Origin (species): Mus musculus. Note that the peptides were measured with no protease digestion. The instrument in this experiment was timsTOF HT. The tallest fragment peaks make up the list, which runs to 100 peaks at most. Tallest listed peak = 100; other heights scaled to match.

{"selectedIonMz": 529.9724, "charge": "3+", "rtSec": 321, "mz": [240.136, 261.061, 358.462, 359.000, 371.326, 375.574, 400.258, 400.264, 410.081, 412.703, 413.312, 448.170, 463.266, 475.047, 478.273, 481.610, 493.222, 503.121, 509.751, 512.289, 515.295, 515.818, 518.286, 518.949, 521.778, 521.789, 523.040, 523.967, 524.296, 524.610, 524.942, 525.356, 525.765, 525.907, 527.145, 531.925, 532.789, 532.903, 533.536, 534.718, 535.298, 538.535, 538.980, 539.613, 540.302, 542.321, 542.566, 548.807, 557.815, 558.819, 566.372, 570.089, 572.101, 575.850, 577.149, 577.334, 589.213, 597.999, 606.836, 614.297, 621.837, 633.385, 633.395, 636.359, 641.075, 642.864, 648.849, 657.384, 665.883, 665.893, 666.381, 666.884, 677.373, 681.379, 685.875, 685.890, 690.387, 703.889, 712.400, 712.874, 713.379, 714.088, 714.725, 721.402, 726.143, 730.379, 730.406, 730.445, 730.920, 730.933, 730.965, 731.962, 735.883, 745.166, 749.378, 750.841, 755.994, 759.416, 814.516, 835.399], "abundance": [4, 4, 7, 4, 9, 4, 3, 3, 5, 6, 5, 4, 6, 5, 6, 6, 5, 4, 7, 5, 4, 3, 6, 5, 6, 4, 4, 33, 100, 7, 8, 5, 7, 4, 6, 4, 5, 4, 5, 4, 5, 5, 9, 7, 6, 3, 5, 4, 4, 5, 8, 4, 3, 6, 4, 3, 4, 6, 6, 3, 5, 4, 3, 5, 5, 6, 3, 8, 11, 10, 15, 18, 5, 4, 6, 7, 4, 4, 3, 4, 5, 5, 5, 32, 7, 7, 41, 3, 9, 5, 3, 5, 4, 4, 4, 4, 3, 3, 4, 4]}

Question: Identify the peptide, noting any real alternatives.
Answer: KEYHRLQSKVTAK
Reliability: 95%

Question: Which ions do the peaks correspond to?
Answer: 524.30 precursor-NH3^3+; 730.41 y12^2+; 523.97 precursor-H2O^3+; 721.40 b12^2+; 666.88 y11^2+ M+2; 666.38 y11^2+ M+1; 665.88 y11^2+; 685.88 b11^2+; 521.78 b8^2+; 677.37 b11-NH3^2+; 240.14 b2-H2O; 515.82 y9^2+; 712.40 b12-H2O^2+; 400.26 y4-H2O; 633.40 y6

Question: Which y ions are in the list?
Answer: y6, y9, y11 and y12.

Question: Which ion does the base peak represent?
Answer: Ion precursor-NH3^3+ is the peak at m/z 524.296: the whole peptide after loss of ammonia.

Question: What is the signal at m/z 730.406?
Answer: The peak at m/z 730.406 is the ion y12^2+, which here means the last 12 residues (EYHRLQSKVTAK), charge 2+.

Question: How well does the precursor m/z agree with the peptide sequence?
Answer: We calculate m/z 529.9704, so the error is +3.8 ppm.